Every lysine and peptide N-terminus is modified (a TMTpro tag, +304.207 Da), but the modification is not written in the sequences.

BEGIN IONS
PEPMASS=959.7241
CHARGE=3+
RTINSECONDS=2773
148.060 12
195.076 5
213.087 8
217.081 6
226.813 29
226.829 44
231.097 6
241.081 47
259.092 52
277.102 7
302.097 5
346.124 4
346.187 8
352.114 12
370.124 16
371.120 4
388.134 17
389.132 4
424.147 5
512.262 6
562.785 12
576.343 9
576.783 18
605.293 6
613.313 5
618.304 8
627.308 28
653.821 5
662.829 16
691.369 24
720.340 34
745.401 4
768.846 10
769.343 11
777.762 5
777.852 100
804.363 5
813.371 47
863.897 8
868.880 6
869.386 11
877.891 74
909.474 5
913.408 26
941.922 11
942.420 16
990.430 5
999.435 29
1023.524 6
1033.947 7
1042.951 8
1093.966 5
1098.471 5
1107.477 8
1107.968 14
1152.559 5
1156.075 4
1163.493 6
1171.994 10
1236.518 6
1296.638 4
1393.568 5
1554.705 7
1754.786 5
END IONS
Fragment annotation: 148.060 y1 | 213.087 int ET-H2O | 217.081 int SE | 231.097 int ET | 259.092 y2-H2O | 277.102 y2 | 302.097 int ADD | 346.124 int SEE | 346.187 b3++ | 388.134 y3-H2O | 389.132 int GDSE | 512.262 b6++ | 576.343 b2 | 576.783 b7++ | 618.304 b8-H2O++ | 627.308 b8++ | 653.821 b9-H2O++ | 662.829 b9++ | 691.369 b3 | 720.340 b10++ | 768.846 b11-H2O++ | 769.343 b11-NH3++ | 777.852 b11++ | 804.363 b12-H2O++ | 813.371 b12++ | 868.880 b13-H2O++ | 869.386 b13-NH3++ | 877.891 b13++ | 909.474 b5 | 913.408 b14++ | 941.922 b15++ | 942.420 b15++ isotope | 990.430 b16-H2O++ | 999.435 b16++ | 1023.524 b6 | 1033.947 b17-H2O++ | 1042.951 b17++ | 1098.471 b18-H2O++ | 1107.477 b18++ | 1152.559 b7 | 1171.994 b19++ | 1236.518 b20++ | 1554.705 b11 | 1754.786 b13
Call: RDDFANETADDAEAGDSEEEEEE
Assignment confidence: very strong
Mods: only the fixed ones; Calculated mass: 2876.1552 Da; Mass error: -1.7 ppm; Matched intensity: 74%; Bond coverage: 20 of 22; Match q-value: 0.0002; Observed mass: 2876.150 Da; Residues the ladder does not order: R1-D2, F4-A5

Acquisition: The protein sample was treated with trypsin for digestion. The data come from Orbitrap Fusion Lumos.